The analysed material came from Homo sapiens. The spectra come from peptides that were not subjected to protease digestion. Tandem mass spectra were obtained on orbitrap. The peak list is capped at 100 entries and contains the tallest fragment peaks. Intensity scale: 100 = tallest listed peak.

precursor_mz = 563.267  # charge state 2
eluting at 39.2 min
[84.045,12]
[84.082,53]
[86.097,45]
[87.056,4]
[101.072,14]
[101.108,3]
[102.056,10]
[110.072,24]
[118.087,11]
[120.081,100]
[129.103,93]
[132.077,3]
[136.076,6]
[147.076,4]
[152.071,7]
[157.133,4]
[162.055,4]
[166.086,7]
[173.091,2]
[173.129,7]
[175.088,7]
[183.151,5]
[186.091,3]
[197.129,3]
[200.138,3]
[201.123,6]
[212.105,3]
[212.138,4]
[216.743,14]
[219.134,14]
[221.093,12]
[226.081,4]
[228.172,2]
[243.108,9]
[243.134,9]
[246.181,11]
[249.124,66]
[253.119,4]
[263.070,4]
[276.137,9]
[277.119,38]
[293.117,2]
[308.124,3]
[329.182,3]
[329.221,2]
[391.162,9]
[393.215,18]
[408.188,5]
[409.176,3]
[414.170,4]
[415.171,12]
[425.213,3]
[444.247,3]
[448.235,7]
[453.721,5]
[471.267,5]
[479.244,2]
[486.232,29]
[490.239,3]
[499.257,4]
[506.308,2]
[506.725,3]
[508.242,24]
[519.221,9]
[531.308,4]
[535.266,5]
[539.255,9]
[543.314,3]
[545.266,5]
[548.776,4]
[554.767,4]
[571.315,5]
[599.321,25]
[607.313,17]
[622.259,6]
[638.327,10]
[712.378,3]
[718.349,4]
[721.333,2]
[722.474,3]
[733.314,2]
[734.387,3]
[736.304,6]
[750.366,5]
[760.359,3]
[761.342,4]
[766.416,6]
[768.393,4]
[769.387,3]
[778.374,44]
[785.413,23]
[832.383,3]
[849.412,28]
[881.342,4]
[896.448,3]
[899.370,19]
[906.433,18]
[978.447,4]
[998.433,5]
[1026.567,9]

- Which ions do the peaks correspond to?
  [(84.045, "imm(E-H2O)"), (84.082, "imm(K-NH3)"), (87.056, "imm(N)"), (101.072, "imm(Q)"), (101.108, "imm(K)"), (102.056, "imm(E)"), (118.087, "y1"), (120.081, "imm(F)"), (228.172, "y2-H2O"), (246.181, "y2"), (249.124, "a2"), (277.119, "b2"), (329.221, "y3-CH4SO"), (391.162, "b3"), (393.215, "y3"), (425.213, "y7²⁺"), (444.247, "y4-CH4SO"), (490.239, "y4-H2O"), (508.242, "y4"), (519.221, "b4"), (543.314, "y5-CH4SO"), (607.313, "y5"), (718.349, "y6-NH3"), (733.314, "b6"), (785.413, "y7-CH4SO"), (832.383, "y7-NH3"), (849.412, "y7"), (978.447, "y8")]

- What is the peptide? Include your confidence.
  1) FENQVDM[Oxidation]KV, probability 99%